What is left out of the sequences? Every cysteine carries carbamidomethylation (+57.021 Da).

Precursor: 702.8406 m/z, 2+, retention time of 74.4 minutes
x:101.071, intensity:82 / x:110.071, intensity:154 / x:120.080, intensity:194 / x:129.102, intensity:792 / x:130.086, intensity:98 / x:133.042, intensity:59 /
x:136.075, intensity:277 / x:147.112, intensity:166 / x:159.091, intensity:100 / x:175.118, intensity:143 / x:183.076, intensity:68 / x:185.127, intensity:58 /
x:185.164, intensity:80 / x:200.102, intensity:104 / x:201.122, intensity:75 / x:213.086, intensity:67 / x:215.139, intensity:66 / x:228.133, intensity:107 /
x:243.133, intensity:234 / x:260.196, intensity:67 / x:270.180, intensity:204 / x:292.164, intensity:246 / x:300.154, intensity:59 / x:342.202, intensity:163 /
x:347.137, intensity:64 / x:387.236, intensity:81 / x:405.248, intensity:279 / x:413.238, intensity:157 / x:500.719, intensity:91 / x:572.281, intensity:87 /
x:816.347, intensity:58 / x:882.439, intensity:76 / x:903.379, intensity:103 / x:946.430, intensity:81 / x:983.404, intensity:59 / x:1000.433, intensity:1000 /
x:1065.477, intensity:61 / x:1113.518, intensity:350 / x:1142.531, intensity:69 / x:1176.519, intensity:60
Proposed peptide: YKLPSDEYFSR
Conf.: secure
Molecular formula: C65H93N15O20
Monoisotopic mass: 1403.6721 Da
Precursor error: -3.9 ppm
Backbone bonds with an ion: 6 of 10
Matched peaks:
x:101.071, intensity:82, ann:none / x:110.071, intensity:154, ann:none / x:120.080, intensity:194, ann:imm. F / x:129.102, intensity:792, ann:none / x:130.086, intensity:98, ann:none / x:133.042, intensity:59, ann:none /
x:136.075, intensity:277, ann:imm. Y / x:147.112, intensity:166, ann:none / x:159.091, intensity:100, ann:none / x:175.118, intensity:143, ann:y1 / x:183.076, intensity:68, ann:none / x:185.127, intensity:58, ann:none /
x:185.164, intensity:80, ann:none / x:200.102, intensity:104, ann:none / x:201.122, intensity:75, ann:none / x:213.086, intensity:67, ann:none / x:215.139, intensity:66, ann:none / x:228.133, intensity:107, ann:none /
x:243.133, intensity:234, ann:none / x:260.196, intensity:67, ann:none / x:270.180, intensity:204, ann:none / x:292.164, intensity:246, ann:b2 / x:300.154, intensity:59, ann:none / x:342.202, intensity:163, ann:none /
x:347.137, intensity:64, ann:none / x:387.236, intensity:81, ann:b3-H2O / x:405.248, intensity:279, ann:b3 / x:413.238, intensity:157, ann:none / x:500.719, intensity:91, ann:y8(2+) / x:572.281, intensity:87, ann:y4 /
x:816.347, intensity:58, ann:y6 / x:882.439, intensity:76, ann:none / x:903.379, intensity:103, ann:y7 / x:946.430, intensity:81, ann:none / x:983.404, intensity:59, ann:y8-NH3 / x:1000.433, intensity:1000, ann:y8 /
x:1065.477, intensity:61, ann:none / x:1113.518, intensity:350, ann:y9 / x:1142.531, intensity:69, ann:none / x:1176.519, intensity:60, ann:none

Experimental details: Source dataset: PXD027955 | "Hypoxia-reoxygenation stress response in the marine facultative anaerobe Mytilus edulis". organism=Mytilus edulis. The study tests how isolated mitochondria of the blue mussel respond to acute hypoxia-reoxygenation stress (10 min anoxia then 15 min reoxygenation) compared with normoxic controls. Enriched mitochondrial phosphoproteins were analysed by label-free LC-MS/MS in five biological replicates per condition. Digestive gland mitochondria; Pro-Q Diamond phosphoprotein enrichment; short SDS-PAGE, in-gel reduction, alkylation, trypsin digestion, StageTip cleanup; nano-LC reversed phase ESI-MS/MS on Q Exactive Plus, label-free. The sample: material: digestive gland mitochondria; extract: phosphoprotein enrichment; treatment: hypoxia-reoxygenation (10 min anoxia, 15 min reoxygenation). The digestion used trypsin.